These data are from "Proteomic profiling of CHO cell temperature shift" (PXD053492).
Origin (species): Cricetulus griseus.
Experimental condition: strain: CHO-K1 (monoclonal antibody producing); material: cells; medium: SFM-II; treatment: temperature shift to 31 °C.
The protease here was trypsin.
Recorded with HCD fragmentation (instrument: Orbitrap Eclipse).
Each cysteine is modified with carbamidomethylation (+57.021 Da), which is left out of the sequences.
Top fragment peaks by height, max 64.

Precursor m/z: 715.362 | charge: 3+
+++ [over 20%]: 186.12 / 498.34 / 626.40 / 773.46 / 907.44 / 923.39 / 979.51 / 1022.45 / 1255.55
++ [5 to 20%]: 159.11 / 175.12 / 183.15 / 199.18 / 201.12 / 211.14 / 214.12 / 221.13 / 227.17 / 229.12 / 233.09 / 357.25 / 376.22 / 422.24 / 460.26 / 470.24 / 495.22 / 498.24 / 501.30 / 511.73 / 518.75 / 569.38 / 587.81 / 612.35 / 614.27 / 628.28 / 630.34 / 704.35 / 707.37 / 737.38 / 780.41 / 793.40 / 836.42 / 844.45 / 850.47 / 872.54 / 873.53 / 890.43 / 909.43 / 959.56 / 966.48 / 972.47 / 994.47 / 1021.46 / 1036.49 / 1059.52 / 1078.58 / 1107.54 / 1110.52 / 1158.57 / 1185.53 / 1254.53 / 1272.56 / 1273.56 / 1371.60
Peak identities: y1 +R (175.12), y4 +PIL (498.34), y5 +A (569.38), y6 +G (626.40), y7 +F (773.46), y8 +V (872.54), y9 +S (959.56), b2 +NV (214.12), b9 (923.39), b10 +V (1022.45), b10(2+) (511.73), b11 +Y (1185.53), b12 +S (1272.56), b13 +V (1371.60), y17-H2O(2+) (907.44), b12-H2O (1254.53), b12-NH3(2+) (628.28), a2 (186.12), int PI-CO (183.15), int IL-CO (199.18), int EV-CO (201.12), int PI (211.14), int IL (227.17), int EV (229.12), b12 iso1 (1273.56)
Assignment: NVVGDHGDEVYSVFGAPILR
ID confidence: secure, 99%
Lower-ranked matches: nothing close
Calculated mass: 2143.0698 Da; Explained intensity: 55%; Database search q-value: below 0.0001; Order taken from the database: N1-V2, V3-E9, P17-L19